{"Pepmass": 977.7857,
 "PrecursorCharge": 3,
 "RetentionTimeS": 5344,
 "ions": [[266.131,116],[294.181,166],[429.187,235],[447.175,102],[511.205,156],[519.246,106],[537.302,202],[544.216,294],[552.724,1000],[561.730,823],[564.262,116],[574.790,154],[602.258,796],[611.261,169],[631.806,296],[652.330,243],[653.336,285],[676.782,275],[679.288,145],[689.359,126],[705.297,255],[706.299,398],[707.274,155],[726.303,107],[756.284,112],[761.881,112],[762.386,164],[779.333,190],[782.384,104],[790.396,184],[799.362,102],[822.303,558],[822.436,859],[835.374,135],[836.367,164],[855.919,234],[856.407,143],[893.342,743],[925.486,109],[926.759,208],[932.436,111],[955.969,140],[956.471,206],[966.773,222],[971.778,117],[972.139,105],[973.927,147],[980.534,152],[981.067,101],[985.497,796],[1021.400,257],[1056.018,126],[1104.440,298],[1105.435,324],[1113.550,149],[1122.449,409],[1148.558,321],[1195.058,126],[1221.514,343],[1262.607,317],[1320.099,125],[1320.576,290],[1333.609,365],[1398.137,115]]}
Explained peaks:
- 294.181: y(2) +FK
- 537.302: y(4) +KD
- 652.330: y(5) +D
- 822.436: y(7) +GL
- 985.497: y(8) +Y
- 1148.558: y(9) +Y
- 574.790: y(9)²⁺
- 1262.607: y(10) +N
- 631.806: y(10)²⁺
- 761.881: y(12)²⁺ +FL
- 790.396: y(13)²⁺ +G
- 855.919: y(14)²⁺ +M
- 955.969: y(16)²⁺ +TV
- 1333.609: y(22)²⁺
- 429.187: b(3) +HQY
- 544.216: b(4) +D
- 707.274: b(5) +Y
- 822.303: b(6) +D
- 893.342: b(7) +A
- 447.175: b(7)²⁺
- 1021.400: b(8) +Q
- 511.205: b(8)²⁺
- 1122.449: b(9) +T
- 561.730: b(9)²⁺
- 1221.514: b(10) +V
- 611.261: b(10)²⁺
- 676.782: b(11)²⁺ +M
- 705.297: b(12)²⁺ +G
- 835.374: b(14)²⁺ +FL
- 973.927: b(16)²⁺ +NY
- 1104.440: b(9)-H2O
- 552.724: b(9)-H2O²⁺
- 602.258: b(10)-H2O²⁺
- 679.288: a(5)
- 971.778: p-H2O³⁺
- 762.386: y(12)²⁺ iso1
- 956.471: y(16)²⁺ iso1
- 1105.435: b(9)-H2O iso1
Leading candidate: HQYDYDAQTVMGFLNYYGLDKDFK (almost certain, 99%)
Chemical formula: C135H187N31O41S | Calculated monoisotopic mass: 2930.3221 Da | Mass error: +4.5 ppm | Bonds covered: 18 of 23 | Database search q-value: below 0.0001 | Observed mass: 2930.335 Da | Order not shown by the fragments: H1-Q2, F13-L14, G18-L19, K21-D22, F23-K24

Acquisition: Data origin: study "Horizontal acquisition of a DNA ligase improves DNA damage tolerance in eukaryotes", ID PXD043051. Sample from Adineta vaga. Conditions of this sample: material: whole animal soluble protein extract. The protease used was trypsin. Spectra from timsTOF Pro.